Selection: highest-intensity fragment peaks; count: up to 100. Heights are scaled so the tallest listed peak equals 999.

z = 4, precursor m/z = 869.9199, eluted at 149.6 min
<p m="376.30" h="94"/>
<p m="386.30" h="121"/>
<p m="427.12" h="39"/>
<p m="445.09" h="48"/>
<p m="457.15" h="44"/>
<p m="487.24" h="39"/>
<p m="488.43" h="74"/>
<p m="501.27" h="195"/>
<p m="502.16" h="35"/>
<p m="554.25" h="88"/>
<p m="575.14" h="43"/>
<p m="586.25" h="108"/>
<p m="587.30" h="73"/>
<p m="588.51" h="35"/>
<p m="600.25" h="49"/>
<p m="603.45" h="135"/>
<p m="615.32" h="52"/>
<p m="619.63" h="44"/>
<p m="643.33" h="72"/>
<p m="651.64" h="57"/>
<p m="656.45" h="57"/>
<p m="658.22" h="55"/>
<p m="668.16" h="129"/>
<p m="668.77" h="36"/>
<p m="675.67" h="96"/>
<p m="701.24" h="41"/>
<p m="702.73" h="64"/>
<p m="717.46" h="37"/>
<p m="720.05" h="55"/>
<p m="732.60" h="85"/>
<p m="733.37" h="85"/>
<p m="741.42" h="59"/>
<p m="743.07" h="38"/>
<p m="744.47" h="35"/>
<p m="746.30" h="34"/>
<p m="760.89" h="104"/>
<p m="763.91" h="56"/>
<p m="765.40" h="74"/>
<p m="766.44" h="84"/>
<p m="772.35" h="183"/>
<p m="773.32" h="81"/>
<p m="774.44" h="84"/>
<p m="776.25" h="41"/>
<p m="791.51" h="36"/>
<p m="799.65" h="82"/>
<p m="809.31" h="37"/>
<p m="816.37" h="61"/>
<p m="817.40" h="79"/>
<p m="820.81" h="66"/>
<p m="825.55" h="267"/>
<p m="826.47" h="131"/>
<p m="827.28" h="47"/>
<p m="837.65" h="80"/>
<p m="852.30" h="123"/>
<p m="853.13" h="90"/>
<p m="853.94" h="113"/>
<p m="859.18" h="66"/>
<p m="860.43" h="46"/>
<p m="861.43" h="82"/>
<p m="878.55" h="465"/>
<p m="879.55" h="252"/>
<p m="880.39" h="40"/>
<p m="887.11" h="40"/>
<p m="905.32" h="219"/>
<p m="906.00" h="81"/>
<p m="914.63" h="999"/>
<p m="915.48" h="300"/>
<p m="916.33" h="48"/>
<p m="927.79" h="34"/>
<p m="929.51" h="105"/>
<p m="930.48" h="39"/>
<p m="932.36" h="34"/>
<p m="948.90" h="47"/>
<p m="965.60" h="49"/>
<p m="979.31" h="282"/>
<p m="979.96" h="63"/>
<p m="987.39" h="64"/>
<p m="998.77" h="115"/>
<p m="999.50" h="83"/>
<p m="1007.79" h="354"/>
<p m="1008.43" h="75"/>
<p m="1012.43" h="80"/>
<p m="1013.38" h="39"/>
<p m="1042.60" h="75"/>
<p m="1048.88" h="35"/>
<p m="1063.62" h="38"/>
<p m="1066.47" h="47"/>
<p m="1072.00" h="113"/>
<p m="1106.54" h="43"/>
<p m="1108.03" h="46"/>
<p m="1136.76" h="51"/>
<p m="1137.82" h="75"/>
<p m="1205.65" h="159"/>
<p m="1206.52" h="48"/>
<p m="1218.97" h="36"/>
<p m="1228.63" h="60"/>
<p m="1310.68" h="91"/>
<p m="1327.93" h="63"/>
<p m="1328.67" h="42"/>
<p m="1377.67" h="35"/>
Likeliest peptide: (tmt)-SLGYDLPMVEEGEPDPEFEAILDTVDPNR
Posterior probability: 0.99
Modified residues: a TMT 6/10/11-plex tag on the N-terminus; Calculated monoisotopic mass: 3475.6544 Da; Precursor error: -1.1 ppm; Explained intensity: 45%; Bonds covered: 15 of 28; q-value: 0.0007; Species: Homo sapiens; Precursor neutral mass: 3475.650 Da; Residues whose order the peaks leave open: S1-D5, P7-M8, P14-P16, E17-A20, D23-T24, P27-R29
Explained peaks:
m/z 386.30: y(3)
m/z 501.27: y(4)
m/z 502.16: y(4) M+1
m/z 600.25: y(5)
m/z 603.45: b(9)(2+)
m/z 732.60: b(11)(2+)
m/z 760.89: b(12)(2+)
m/z 765.40: b(5)
m/z 799.65: y(14)-H2O(2+)
m/z 816.37: y(7)
m/z 825.55: b(13)(2+)
m/z 878.55: b(6)
m/z 879.55: b(6) M+1
m/z 914.63: y(16)(2+)
m/z 929.51: y(8)
m/z 930.48: y(8) M+1
m/z 979.31: y(17)(2+)
m/z 979.96: b(16)(2+)
m/z 1007.79: y(18)(2+)
m/z 1042.60: y(9)
m/z 1072.00: y(19)(2+)
m/z 1106.54: b(8)
m/z 1205.65: b(9)
m/z 1206.52: b(9) M+1

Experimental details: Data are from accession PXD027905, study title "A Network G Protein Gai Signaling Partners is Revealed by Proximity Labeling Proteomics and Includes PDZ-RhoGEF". Sample organism: Homo sapiens. The proteins underwent trypsin digestion. The measurements used Orbitrap Fusion as the mass spectrometer and CID for fragmentation. The fragment scans are low resolution (about ±0.5 m/z).